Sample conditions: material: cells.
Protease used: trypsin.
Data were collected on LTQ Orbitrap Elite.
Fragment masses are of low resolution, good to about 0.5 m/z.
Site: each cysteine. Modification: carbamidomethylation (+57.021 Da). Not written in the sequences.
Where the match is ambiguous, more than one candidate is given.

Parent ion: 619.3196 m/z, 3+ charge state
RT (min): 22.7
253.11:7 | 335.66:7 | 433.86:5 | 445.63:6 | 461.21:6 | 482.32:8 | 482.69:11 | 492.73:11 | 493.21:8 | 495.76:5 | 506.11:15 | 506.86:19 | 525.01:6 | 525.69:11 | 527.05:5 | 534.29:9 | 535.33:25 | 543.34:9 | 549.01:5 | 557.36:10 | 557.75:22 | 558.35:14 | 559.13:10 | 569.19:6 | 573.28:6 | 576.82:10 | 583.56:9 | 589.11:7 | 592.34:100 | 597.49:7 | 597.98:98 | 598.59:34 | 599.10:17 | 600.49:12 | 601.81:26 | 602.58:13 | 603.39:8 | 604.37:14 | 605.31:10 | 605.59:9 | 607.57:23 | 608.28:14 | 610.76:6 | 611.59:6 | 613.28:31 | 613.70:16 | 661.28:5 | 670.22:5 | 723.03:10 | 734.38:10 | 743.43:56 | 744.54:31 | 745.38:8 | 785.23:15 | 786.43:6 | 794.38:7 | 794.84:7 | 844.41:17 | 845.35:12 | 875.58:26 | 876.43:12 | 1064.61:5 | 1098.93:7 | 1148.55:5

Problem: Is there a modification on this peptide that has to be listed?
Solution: Yes, namely oxidation on M5.

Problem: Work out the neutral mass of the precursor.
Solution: The calculation (m/z − 1.00728) × 3 returns 1854.937 Da.

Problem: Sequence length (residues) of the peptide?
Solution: 16 amino acid residues.

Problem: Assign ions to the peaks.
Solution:
y(6): 743.43
y(7): 844.41
y(9)^2: 527.05
b(8): 875.58
b(9)^2: 506.86
b(10)^2: 557.75
b(2)-NH3: 253.11
b(13)^2 or y(13)-H2O^2: 734.38
parent-H2O^3: 613.28
y(6) iso1: 744.54
b(8) iso1: 876.43

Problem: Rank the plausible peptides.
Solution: IRTQM[Oxidation]SAAHTPEQITR
Estimated confidence: 99%
Lower-ranked matches: none in contention